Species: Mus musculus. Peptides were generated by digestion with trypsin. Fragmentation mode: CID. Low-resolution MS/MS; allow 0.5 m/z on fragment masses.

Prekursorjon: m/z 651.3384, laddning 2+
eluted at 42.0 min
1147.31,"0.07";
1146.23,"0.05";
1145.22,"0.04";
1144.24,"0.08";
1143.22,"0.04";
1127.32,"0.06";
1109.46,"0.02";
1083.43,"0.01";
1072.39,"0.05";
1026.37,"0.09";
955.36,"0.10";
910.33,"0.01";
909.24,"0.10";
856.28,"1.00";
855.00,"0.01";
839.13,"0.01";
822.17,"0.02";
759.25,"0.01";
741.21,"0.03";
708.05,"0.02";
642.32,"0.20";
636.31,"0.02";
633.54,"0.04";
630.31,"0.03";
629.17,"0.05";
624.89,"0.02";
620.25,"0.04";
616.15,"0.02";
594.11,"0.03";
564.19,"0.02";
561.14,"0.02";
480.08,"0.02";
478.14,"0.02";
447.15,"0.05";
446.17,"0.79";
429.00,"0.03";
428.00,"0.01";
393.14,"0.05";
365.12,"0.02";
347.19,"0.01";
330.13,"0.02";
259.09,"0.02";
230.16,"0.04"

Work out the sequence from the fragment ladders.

The neutral mass of the precursor (m/z 651.3384, 2+) is 1300.662 Da.

y ions: C-terminus first, starting mass water plus a proton (19.018):
y ion 446.17: +427.15 = a gap, not read here
y ion 822.17: +376.00 = a gap, not read here
y ion 909.24: +87.07 = S
Taking the last y ion from MH+ leaves 392.43 = Y with the terminal +229.16

From the N-terminus, the b series, with one proton (1.007) as its origin:
b1 393.14: +392.13 = Y with the terminal +229.16
b3 594.11: +200.97 = a gap consistent with N + S
b4 741.21: +147.10 = F
b5 856.28: +115.07 = D
b6 955.36: +99.08 = V
b7 1026.37: +71.01 = A
b8 1127.32: +100.95 = T
End of the b ladder to MH+ - H2O: 156.34 = R

From b 594.11, y 822.17 and the neutral mass: 113.60 = N

The match is the peptide (tmt)-YSNFDVATR. Its calculated mass is 1300.661 Da.

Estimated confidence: high
Ion assignments:
ion	m/z
y4	446.17
y7	822.17
y8	909.24
b1	393.14
b3	594.11
b4	741.21
b5	856.28
b6	955.36
b7	1026.37
b8	1127.32
y2-NH3	259.09
b8-H2O	1109.46
a1	365.12
p-H2O 2+	642.32
y4 iso1	447.15
y8 iso1	910.33